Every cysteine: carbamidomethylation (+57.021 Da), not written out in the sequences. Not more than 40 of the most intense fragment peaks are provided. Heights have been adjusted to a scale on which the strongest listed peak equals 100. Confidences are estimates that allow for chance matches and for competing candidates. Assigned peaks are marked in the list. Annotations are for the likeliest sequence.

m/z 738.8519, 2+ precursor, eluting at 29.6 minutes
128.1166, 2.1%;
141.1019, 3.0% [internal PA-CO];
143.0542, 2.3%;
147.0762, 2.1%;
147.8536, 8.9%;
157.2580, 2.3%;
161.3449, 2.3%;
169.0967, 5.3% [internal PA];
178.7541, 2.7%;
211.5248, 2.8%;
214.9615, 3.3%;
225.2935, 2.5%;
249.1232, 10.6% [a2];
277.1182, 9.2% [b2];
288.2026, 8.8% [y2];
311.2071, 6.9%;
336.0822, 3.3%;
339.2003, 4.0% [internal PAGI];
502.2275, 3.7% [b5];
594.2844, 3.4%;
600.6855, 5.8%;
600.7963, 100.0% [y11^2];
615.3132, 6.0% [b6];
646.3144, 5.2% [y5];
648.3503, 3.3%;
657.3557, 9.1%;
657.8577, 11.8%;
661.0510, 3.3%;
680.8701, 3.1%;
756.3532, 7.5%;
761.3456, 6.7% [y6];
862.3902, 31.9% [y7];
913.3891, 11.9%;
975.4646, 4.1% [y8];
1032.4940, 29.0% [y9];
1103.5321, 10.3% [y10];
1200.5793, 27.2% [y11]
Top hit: FEPAGITDDQDIR (confidence 0.99)
PTMs: none
Chemical formula: C63H97N17O24
Calculated mass: 1475.6892 Da
Precursor error: +0.0 ppm
Matched intensity: 72%
Source protein: Vitamin B12-dependent ribonucleotide reductase (nrdJ, A0A0D8FYV7)
Species: Ferrimicrobium acidiphilum
Measured neutral mass: 1475.689 Da

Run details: Sample origin: Ferrimicrobium acidiphilum DSM 19497. Sample details: strain: DSM 19497; material: cells. The protein sample was treated with trypsin for digestion. Fragmentation was carried out by HCD, with Orbitrap Fusion as the instrument.